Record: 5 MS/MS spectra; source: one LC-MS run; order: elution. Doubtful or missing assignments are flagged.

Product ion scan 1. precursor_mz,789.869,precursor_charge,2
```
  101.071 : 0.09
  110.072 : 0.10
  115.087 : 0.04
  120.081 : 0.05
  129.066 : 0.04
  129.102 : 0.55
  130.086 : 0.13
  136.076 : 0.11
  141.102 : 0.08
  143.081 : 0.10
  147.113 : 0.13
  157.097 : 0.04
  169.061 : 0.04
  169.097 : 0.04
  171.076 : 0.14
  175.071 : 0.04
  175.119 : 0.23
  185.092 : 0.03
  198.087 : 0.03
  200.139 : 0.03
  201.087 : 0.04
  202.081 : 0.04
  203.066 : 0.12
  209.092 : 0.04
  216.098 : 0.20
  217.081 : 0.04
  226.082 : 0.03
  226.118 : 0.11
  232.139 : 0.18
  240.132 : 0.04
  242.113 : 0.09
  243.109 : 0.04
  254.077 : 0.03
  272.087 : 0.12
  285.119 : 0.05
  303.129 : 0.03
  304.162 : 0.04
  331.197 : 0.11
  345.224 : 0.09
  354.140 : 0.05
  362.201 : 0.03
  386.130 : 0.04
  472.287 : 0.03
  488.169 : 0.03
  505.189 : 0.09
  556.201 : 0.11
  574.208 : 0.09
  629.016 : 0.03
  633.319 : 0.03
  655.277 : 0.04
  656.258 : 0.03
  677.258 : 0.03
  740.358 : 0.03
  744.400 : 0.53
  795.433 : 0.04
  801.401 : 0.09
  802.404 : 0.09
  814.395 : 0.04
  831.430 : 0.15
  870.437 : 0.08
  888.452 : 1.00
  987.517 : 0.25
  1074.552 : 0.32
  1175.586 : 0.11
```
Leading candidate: N(+0.98)SSNTSVGSPSNTIGR
Estimated confidence: strong
Other contenders: NSSN(+0.98)TSVGSPSNTIGR (very weak)
These differ only in where the modification sits.
PTMs: deamidation on N1 | Bond coverage: 9 of 15
Peak annotations (first sequence): 129.102: int. VG-CO; 157.097: int. VG; 175.071: a2; 175.119: y1; 185.092: int. SP; 198.087: int. NT-H2O; 202.081: int. SN; 203.066: b2; 216.098: int. NT; 232.139: y2; 242.113: int. GSP; 272.087: b3-H2O; 285.119: int. SNT-H2O; 303.129: int. SNT; 345.224: y3; 386.130: b4-H2O; 505.189: b5; 574.208: b6-H2O; 744.400: y7; 831.430: y8; 870.437: y9-H2O; 888.452: y9; 987.517: y10; 1074.552: y11

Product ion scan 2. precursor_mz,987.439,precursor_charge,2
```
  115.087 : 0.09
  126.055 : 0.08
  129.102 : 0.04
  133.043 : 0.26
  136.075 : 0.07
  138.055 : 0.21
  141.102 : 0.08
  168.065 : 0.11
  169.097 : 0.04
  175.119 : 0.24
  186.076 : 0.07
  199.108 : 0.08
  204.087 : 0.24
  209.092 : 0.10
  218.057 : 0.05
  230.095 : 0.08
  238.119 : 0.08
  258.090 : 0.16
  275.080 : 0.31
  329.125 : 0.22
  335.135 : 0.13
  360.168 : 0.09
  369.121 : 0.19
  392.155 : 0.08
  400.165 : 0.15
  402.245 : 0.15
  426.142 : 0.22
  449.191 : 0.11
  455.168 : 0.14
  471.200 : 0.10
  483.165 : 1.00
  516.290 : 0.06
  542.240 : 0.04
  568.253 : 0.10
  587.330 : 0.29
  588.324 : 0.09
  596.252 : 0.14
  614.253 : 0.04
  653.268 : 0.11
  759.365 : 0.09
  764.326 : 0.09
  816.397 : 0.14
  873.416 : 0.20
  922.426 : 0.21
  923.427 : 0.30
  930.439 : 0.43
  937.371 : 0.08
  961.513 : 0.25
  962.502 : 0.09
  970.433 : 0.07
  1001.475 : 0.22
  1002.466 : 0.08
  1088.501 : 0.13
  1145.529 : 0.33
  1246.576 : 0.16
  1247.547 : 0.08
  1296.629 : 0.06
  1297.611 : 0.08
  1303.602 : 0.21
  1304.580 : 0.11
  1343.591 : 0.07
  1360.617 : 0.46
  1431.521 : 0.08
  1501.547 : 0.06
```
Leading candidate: EPC(+57.02)GGLGGTGSAGGGGDANGGLR
Estimated confidence: very strong
PTMs: carbamidomethylation on C3 | Bond coverage: 13 of 22
Peak annotations: 133.043: C(cam) immonium; 175.119: y1; 199.108: a2; 209.092: b2-H2O; 218.057: int. C(+57.02)G; 230.095: int. PC(+57.02)-CO; 258.090: int. PC(+57.02); 275.080: int. C(+57.02)GG; 369.121: b3-H2O; 402.245: y4; 426.142: b4-H2O; 483.165: b5-H2O; 516.290: y5; 542.240: int. PC(+57.02)GGLG; 587.330: y6; 596.252: b6-H2O; 653.268: b7-H2O; 816.397: y9; 873.416: y10; 930.439: y11; 1001.475: y12; 1088.501: y13; 1145.529: y14; 1246.576: y15; 1303.602: y16; 1343.591: y17-NH3; 1360.617: y17

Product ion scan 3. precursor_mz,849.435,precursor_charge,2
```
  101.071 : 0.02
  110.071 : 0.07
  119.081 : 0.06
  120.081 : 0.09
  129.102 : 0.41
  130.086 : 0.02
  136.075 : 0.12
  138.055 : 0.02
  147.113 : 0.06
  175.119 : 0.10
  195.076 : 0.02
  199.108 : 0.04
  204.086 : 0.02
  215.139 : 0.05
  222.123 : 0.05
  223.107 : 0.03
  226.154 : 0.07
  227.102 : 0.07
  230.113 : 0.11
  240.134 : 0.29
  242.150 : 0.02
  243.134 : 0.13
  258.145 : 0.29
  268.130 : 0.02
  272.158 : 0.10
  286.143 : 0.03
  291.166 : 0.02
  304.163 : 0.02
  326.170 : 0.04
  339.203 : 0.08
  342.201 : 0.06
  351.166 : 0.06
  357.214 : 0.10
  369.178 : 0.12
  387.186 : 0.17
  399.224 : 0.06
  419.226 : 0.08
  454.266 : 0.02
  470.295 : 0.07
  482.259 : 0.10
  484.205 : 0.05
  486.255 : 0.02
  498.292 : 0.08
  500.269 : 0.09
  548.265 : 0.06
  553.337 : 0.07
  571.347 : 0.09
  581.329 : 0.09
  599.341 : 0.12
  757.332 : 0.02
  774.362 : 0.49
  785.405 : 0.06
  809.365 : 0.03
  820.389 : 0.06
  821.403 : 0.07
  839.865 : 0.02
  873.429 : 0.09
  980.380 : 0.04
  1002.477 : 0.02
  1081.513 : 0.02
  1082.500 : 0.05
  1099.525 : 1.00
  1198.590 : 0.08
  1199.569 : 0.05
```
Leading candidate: EKELVPEVPEEQGSK
Estimated confidence: very strong
PTMs: none | Bond coverage: 11 of 14
Peak annotations: 101.071: Q immonium; 129.102: y1-H2O; 130.086: y1-NH3; 147.113: y1; 199.108: int. PE-CO; 215.139: int. EL-CO; 227.102: int. PE; 240.134: b2-H2O; 243.134: int. EL; 258.145: b2; 291.166: y3; 326.170: int. VPE; 342.201: int. ELV; 369.178: b3-H2O; 387.186: b3; 419.226: y4; 470.295: int. KELV; 482.259: b4-H2O; 484.205: int. PEEQ; 500.269: b4; 548.265: y5; 571.347: a5; 581.329: b5-H2O; 599.341: b5; 757.332: y7-NH3; 774.362: y7; 873.429: y8; 1002.477: y9; 1081.513: y10-H2O; 1082.500: y10-NH3; 1099.525: y10; 1198.590: y11

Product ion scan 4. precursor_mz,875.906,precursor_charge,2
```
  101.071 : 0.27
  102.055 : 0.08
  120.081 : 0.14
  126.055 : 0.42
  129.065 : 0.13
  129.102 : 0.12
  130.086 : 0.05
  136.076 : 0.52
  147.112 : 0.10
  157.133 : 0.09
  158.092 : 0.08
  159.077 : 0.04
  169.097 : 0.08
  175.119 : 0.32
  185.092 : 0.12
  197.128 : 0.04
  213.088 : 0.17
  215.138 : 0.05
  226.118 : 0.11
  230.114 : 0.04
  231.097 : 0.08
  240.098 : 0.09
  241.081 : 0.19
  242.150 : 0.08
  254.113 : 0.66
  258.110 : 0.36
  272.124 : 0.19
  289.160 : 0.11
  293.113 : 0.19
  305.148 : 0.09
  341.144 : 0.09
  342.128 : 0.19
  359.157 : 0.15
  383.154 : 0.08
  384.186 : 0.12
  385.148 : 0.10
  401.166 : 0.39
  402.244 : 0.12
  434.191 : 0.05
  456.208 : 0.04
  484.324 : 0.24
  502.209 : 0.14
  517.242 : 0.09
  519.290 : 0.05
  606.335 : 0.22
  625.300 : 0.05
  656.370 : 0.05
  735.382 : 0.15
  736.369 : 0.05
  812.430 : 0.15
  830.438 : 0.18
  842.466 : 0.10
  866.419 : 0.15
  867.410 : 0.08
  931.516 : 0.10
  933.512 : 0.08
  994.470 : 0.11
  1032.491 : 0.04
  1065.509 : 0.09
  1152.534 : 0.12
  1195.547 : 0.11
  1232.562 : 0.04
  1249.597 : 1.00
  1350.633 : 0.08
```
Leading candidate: (+42.01)-TQETPSAQMEGFLNR
Estimated confidence: very strong
PTMs: acetylation on the N-terminus | Bond coverage: 12 of 14
Peak annotations: 101.071: Q immonium; 102.055: E immonium; 120.081: F immonium; 158.092: y1-NH3; 159.077: int. SA; 175.119: y1; 185.092: int. PS; 213.088: int. ET-H2O; 230.114: int. QE-CO; 231.097: int. ET; 240.098: int. QE-H2O; 254.113: b2-H2O; 258.110: int. QE; 272.124: b2; 289.160: y2; 341.144: int. QET-H2O; 359.157: int. QET; 383.154: b3-H2O; 384.186: int. PSAQ; 401.166: b3; 402.244: y3; 456.208: int. QETP; 502.209: b4; 606.335: y5; 625.300: y11++; 735.382: y6; 866.419: y7; 994.470: y8; 1065.509: y9; 1152.534: y10; 1232.562: y11-NH3; 1249.597: y11; 1350.633: y12

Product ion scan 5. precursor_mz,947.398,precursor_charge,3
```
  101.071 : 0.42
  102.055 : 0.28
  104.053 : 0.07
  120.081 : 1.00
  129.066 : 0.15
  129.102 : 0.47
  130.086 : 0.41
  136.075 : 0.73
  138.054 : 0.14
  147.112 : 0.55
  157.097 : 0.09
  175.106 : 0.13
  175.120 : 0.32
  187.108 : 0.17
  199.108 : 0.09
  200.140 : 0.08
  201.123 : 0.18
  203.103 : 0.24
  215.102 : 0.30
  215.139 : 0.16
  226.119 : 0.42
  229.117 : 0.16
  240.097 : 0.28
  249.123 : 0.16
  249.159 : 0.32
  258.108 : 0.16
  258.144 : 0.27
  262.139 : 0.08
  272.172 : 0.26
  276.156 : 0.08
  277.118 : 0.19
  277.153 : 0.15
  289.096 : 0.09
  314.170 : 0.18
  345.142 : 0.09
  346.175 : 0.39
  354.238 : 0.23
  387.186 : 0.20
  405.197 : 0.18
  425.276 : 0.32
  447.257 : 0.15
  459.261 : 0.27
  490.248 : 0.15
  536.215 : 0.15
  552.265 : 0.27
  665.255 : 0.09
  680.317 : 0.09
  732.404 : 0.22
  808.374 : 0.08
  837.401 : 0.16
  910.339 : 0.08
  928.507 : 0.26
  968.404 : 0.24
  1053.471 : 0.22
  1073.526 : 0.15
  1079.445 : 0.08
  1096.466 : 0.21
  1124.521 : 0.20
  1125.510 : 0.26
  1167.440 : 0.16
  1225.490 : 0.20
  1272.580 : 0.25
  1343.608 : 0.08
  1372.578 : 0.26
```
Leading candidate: TTPQYM(+15.99)ENMEQVFEQC(+57.02)QQFEEK
Estimated confidence: weak
Other contenders: TTPQYMENM(+15.99)EQVFEQC(+57.02)QQFEEK (weak)
These differ only in where the modification sits.
Peak annotations (first sequence): 101.071: Q immonium; 102.055: E immonium; 104.053: M immonium; 120.081: F immonium; 129.102: y1-H2O; 130.086: y1-NH3; 136.075: Y immonium; 147.112: y1; 175.106: a2; 203.103: b2; 258.144: y2-H2O; 276.156: y2; 387.186: y3-H2O; 405.197: y3; 536.215: int. PQYM(+15.99); 552.265: y4; 665.255: int. PQYM(+15.99)E; 680.317: y5; 808.374: y6; 968.404: y7; 1079.445: y8-NH3; 1096.466: y8; 1372.578: y10

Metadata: Biological source: Homo sapiens. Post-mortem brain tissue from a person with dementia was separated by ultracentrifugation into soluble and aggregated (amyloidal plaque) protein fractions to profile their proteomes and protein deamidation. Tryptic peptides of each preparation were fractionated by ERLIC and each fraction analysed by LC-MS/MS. Brain homogenized in SDS buffer, ultracentrifuged; pellet solubilized in formic acid; reduced, alkylated, trypsin digested; ERLIC (amine column) fractionation into ~26 fractions; nano C18 LC on Q Exactive, data-dependent HCD top10. Experimental condition: run type: fraction series; material: post-mortem brain tissue; clinical group: dementia; fraction: ERLIC fraction 11. Digestion of the proteins employed trypsin. Fragmentation was done with HCD.